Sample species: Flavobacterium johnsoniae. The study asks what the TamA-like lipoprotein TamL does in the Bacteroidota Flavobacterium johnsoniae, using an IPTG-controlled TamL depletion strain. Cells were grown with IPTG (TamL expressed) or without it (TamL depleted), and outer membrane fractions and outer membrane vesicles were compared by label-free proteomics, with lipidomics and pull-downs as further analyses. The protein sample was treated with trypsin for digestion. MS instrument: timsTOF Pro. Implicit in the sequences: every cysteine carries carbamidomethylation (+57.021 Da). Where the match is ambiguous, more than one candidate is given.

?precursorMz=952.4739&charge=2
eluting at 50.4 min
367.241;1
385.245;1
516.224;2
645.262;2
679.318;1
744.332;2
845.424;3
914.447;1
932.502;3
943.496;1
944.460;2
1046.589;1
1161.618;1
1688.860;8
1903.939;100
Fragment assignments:
| m/z | ion |
|---|---|
| 932.502 | y9 |
| 1688.860 | y15 |
| 516.224 | b4 |
| 645.262 | b5 |
| 744.332 | b6 |
| 1903.939 | precursor |
Potential peptides: {"SQHYEVDIAQSDIVTAK": 0.90}
Theoretical neutral mass: 1902.9323 Da
Bond coverage: 5 of 16
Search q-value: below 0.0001
Source protein: Outer membrane efflux protein (Fjoh_4485, A5FBD6)
Residues: 43-59
Order not fixed by the main ion series: S1-Q2, H3-Y4, D7-I8, A9-K17